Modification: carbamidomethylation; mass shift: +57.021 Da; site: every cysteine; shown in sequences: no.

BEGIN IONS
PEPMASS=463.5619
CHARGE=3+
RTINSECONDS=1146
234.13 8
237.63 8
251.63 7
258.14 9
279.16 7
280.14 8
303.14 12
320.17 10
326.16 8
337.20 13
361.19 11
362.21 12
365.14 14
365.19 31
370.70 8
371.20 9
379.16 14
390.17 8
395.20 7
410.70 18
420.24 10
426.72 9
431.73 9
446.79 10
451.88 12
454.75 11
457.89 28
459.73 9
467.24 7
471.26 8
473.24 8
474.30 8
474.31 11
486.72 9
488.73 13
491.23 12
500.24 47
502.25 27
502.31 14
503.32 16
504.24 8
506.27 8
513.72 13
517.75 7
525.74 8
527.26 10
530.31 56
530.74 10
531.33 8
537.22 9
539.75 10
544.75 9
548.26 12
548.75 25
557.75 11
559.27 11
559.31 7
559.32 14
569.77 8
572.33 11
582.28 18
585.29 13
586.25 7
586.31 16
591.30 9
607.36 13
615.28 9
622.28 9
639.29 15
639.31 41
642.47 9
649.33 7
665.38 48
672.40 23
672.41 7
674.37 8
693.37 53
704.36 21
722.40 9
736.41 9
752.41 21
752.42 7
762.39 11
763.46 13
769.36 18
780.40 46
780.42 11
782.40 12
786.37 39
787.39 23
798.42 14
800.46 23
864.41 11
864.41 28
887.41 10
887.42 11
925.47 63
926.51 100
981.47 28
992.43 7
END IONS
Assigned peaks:
639.31	y6
786.37	y7
365.19	b4
457.89	precursor-NH3+++
864.41	b9
502.25	b5
548.75	b11-H2O++
582.28	y5
769.36	y7-NH3
379.16	internal YSQ
365.14	internal GGYS
585.29	b6-H2O
337.20	a4
362.21	y3
887.42	y8
557.75	b11++
258.14	y2-NH3
622.28	y6-NH3
504.24	y9-NH3++
569.77	y11++
251.63	b5++
395.20	b8-H2O++
Likeliest peptide: HIGGHTFGGYSQK (0.99)
Modified residues: none
Formula: C62H89N19O18
Share of listed intensity explained: 25%
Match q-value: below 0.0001
Measured neutral mass: 1387.664 Da

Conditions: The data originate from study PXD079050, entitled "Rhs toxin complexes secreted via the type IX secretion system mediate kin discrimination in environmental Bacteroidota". The sample is from Chryseobacterium nematophagum. The sample: material: culture supernatant (secreted proteins); genotype: wild type; time: overnight culture; extract: TCA precipitation. The protease used was trypsin. These spectra were measured on timsTOF HT.